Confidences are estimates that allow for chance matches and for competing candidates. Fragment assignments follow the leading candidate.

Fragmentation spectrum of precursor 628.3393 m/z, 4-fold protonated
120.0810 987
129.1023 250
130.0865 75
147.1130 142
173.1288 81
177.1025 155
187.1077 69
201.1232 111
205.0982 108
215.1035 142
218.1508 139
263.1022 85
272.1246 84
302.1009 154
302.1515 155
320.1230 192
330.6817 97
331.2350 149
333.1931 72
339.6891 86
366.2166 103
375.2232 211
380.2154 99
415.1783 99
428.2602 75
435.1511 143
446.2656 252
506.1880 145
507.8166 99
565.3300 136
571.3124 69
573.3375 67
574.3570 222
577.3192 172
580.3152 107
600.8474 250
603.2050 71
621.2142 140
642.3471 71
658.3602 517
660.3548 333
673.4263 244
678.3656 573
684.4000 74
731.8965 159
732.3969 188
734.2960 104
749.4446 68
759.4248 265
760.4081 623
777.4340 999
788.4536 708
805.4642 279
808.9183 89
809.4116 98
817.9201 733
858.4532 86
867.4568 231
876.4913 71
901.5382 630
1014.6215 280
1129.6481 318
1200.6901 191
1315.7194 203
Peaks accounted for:
120.0810,imm F
129.1023,y1-H2O
130.0865,y1-NH3
147.1130,y1
177.1025,a2
187.1077,int VD-CO
201.1232,y2-NH3
205.0982,b2
215.1035,int VD
218.1508,y2
263.1022,int FD
272.1246,int VDG
302.1009,int DAD
320.1230,int DGF
330.6817,b6-H2O++
331.2350,y3
333.1931,b3
339.6891,b6++
380.2154,b7-H2O++
435.1511,int DGFD
446.2656,y4
507.8166,y9++
565.3300,y10++
574.3570,y5
577.3192,b5
600.8474,y11++
658.3602,y12++
660.3548,b6-H2O
673.4263,y6
678.3656,b6
731.8965,y13++
732.3969,y13++ 13C
749.4446,a7
759.4248,b7-H2O
760.4081,y14++
777.4340,b7
788.4536,y7
808.9183,y15-H2O++
809.4116,y15-NH3++
817.9201,y15++
858.4532,y16-H2O++
867.4568,y16++
901.5382,y8
1014.6215,y9
1129.6481,y10
1200.6901,y11
1315.7194,y12
Sequence: FGKLMTVVDGFDADLIDVKDLAK 99%
Modified residues: none | Formula: C114H184N26O35S | Theoretical neutral mass: 2509.3138 Da | Intensity explained: 86% | Organism: Methanococcus maripaludis | Observed mass: 2509.328 Da

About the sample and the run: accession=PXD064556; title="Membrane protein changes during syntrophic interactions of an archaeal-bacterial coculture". Species in the dataset: Nitratidesulfovibrio vulgaris str. Hildenborough and Methanococcus maripaludis S2. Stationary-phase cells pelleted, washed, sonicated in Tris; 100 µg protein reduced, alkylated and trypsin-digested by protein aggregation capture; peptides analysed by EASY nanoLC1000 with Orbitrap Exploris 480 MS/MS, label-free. Sample details: treatment: monoculture; material: whole cells; medium: CCMA medium, anaerobic, 37 °C; time: stationary phase. The protease used was trypsin. Spectra were recorded on Orbitrap Exploris 480 using HCD fragmentation.